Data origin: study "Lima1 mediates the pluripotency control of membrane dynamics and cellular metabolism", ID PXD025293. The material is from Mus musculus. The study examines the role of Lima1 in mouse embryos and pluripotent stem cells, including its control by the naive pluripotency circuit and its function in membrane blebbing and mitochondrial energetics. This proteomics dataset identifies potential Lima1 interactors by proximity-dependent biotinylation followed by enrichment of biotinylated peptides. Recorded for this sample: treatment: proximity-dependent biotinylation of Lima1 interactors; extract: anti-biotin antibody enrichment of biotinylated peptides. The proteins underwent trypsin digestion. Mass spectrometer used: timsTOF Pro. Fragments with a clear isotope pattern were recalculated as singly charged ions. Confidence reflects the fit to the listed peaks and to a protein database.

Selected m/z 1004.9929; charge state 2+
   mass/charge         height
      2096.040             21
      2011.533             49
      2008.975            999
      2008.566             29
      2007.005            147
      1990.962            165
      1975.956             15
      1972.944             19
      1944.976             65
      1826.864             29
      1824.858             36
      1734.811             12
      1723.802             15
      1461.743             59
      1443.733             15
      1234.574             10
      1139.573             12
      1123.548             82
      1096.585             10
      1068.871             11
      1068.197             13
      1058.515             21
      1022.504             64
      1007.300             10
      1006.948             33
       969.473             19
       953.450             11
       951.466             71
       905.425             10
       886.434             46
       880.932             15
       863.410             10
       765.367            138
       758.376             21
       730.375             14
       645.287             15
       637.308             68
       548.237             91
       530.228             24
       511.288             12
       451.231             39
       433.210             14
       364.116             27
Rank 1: ALTM(ox)DPLQTASVQWFER, 99%
Elemental formula: C89H137N23O28S
Mass error: -0.6 ppm
Explained intensity: 73%
Precursor neutral mass: 2007.971 Da
Peptide ends: one end was not made by the enzyme
Residues the ladder does not order: S11-V12, F15-R17
Fragment annotation: 364.116 = int. TM(ox)D, 433.210 = b4, 451.231 = y3, 511.288 = int. PLQTA, 530.228 = b5-H2O, 548.237 = b5, 637.308 = y4, 645.287 = b6, 730.375 = a7, 758.376 = b7, 765.367 = y5, 886.434 = b8, 951.466 = y7, 969.473 = y16 2+, 1022.504 = y8, 1058.515 = b10, 1123.548 = y9, 1234.574 = y10-NH3, 1443.733 = y12-H2O, 1461.743 = y12, 1723.802 = y14, 1824.858 = y15, 2008.975 = precursor